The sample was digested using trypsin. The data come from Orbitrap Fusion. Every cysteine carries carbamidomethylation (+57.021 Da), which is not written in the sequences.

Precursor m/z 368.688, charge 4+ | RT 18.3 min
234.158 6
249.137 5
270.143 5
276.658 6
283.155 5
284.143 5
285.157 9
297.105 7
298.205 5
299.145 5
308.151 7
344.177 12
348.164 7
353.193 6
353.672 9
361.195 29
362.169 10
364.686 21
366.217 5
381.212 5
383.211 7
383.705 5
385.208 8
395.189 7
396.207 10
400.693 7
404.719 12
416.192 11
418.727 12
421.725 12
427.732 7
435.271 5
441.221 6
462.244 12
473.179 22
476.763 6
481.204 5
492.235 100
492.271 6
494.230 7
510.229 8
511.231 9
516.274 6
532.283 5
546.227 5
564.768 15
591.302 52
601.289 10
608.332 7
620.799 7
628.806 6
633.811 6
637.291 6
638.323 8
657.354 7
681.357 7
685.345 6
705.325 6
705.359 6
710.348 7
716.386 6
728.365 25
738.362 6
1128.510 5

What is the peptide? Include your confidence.
SKKGDDLHVMWR (prob. 0.90)

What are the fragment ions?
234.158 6 none
249.137 5 none
270.143 5 none
276.658 6 none
283.155 5 none
284.143 5 none
285.157 9 none
297.105 7 none
298.205 5 none
299.145 5 none
308.151 7 none
344.177 12 y2-NH3
348.164 7 none
353.193 6 none
353.672 9 none
361.195 29 y2
362.169 10 none
364.686 21 y5++
366.217 5 none
381.212 5 none
383.211 7 none
383.705 5 none
385.208 8 none
395.189 7 none
396.207 10 none
400.693 7 none
404.719 12 none
416.192 11 none
418.727 12 none
421.725 12 none
427.732 7 none
435.271 5 none
441.221 6 b8++
462.244 12 y11+++
473.179 22 none
476.763 6 none
481.204 5 none
492.235 100 y3
492.271 6 none
494.230 7 none
510.229 8 none
511.231 9 none
516.274 6 b5
532.283 5 none
546.227 5 none
564.768 15 y9++
591.302 52 y4
601.289 10 none
608.332 7 none
620.799 7 none
628.806 6 y10++
633.811 6 none
637.291 6 none
638.323 8 none
657.354 7 none
681.357 7 none
685.345 6 none
705.325 6 none
705.359 6 none
710.348 7 none
716.386 6 none
728.365 25 y5
738.362 6 none
1128.510 5 y9

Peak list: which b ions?
b5 and b8.